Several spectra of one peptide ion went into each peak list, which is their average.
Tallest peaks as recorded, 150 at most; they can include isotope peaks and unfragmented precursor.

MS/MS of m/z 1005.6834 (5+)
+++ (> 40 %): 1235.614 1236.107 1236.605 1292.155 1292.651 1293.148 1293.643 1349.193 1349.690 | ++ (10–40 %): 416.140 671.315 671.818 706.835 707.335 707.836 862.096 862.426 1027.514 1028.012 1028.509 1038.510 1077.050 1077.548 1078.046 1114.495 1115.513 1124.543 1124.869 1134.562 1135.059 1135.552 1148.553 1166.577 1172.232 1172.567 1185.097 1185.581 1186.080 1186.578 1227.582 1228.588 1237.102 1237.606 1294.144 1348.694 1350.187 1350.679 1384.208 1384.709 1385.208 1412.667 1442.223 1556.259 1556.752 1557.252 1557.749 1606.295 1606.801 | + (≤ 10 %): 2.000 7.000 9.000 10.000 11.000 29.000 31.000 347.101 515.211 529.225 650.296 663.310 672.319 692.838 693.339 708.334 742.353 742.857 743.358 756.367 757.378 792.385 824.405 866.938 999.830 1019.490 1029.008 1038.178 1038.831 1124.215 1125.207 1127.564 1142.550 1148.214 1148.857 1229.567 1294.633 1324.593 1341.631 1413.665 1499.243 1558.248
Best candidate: AC(+57.02)DPLSHYGLINAVAAC(+57.02)VDDN(+0.98)AIITTDVGQHQMWTAQAYPLNRPR [0.90]
Mods: carbamidomethylation on C2, carbamidomethylation on C17 and deamidation on N21; Elemental formula: C217H335N63O69S3; Share of listed intensity explained: 83%; Backbone bonds with an ion: 19 of 44
Annotated peaks: 347.101 (b3), 671.315 (b12^2), 671.818 (b12^2 iso1), 672.319 (b12^2 iso2), 706.835 (b13^2), 707.335 (b13^2 iso1), 707.836 (b13^2 iso2), 708.334 (b13^2 iso3), 756.367 (b14^2), 999.830 (y26^3), 1027.514 (y17^2), 1028.012 (y17^2 iso1), 1028.509 (y17^2 iso2), 1029.008 (y17^2 iso3), 1038.178 (y27^3), 1038.510 (y27^3 iso1), 1038.831 (y27^3 iso2), 1077.050 (y18^2), 1077.548 (y18^2 iso1), 1078.046 (y18^2 iso2), 1114.495 (b10), 1115.513 (b10 iso1), 1124.543 (y29^3), 1124.869 (y29^3 iso1), 1125.207 (y29^3 iso2), 1134.562 (y19^2), 1135.059 (y19^2 iso1), 1135.552 (y19^2 iso2), 1148.214 (y30^3), 1148.553 (y30^3 iso1), 1185.097 (y20^2), 1185.581 (y20^2 iso1), 1186.080 (y20^2 iso2), 1186.578 (y20^2 iso3), 1227.582 (b11), 1228.588 (b11 iso1), 1235.614 (y21^2), 1236.107 (y21^2 iso1), 1236.605 (y21^2 iso2), 1237.102 (y21^2 iso3), 1292.155 (y22^2), 1292.651 (y22^2 iso1), 1293.148 (y22^2 iso2), 1293.643 (y22^2 iso3), 1324.593 (b12-NH3), 1341.631 (b12), 1348.694 (y23^2), 1349.193 (y23^2 iso1), 1349.690 (y23^2 iso2), 1350.187 (y23^2 iso3), 1384.208 (y24^2), 1384.709 (y24^2 iso1), 1385.208 (y24^2 iso2), 1412.667 (b13), 1413.665 (b13 iso1), 1499.243 (y26^2), 1556.752 (y27^2), 1557.252 (y27^2 iso1), 1557.749 (y27^2 iso2), 1558.248 (y27^2 iso3), 1606.295 (y28^2), 1606.801 (y28^2 iso1)

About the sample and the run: The biological source of the sample is Escherichia coli. The spectra were recorded with HCD fragmentation.